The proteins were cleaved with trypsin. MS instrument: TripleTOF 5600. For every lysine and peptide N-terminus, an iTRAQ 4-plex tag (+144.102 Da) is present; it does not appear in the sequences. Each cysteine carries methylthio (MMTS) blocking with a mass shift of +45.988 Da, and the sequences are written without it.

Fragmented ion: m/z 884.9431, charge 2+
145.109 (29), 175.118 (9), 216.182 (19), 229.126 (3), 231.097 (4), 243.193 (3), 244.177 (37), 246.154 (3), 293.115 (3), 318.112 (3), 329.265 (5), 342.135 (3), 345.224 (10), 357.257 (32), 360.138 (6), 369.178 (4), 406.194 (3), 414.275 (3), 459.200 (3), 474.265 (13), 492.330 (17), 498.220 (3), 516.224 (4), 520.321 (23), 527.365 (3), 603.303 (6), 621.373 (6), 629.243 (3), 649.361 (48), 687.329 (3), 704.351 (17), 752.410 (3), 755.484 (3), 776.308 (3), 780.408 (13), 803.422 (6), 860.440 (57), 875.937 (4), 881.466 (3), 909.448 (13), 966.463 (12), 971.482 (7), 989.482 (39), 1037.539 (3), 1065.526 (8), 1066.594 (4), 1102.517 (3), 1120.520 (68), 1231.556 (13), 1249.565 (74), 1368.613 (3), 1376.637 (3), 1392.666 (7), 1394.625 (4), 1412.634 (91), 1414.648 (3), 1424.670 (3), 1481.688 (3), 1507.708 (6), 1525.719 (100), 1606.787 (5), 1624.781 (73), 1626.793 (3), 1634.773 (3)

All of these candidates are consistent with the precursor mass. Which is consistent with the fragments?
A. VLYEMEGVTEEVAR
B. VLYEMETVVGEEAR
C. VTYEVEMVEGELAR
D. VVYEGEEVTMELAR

A, peptide VLYEMEGVTEEVAR.

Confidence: almost certain, 99%
Annotation: 175.118 [y1] | 246.154 [y2] | 345.224 [y3] | 474.265 [y4] | 603.303 [y5] | 704.351 [y6] | 803.422 [y7] | 860.440 [y8] | 989.482 [y9] | 1120.520 [y10] | 1249.565 [y11] | 1412.634 [y12] | 1525.719 [y13] | 244.177 [b1] | 357.257 [b2] | 520.321 [b3] | 649.361 [b4] | 780.408 [b5] | 909.448 [b6] | 966.463 [b7] | 1065.526 [b8] | 1424.670 [b11] | 229.126 [y2-NH3] | 687.329 [y6-NH3] | 971.482 [y9-H2O] | 1102.517 [y10-H2O] | 1231.556 [y11-H2O] | 1394.625 [y12-H2O] | 1507.708 [y13-H2O] | 216.182 [a1] | 329.265 [a2] | 492.330 [a3] | 621.373 [a4] | 752.410 [a5] | 1037.539 [a8] | 875.937 [precursor-H2O^2] | 231.097 [internal TE] | 318.112 [internal MEG] | 360.138 [internal TEE] | 406.194 [internal LYE] | 145.109 [whole tag]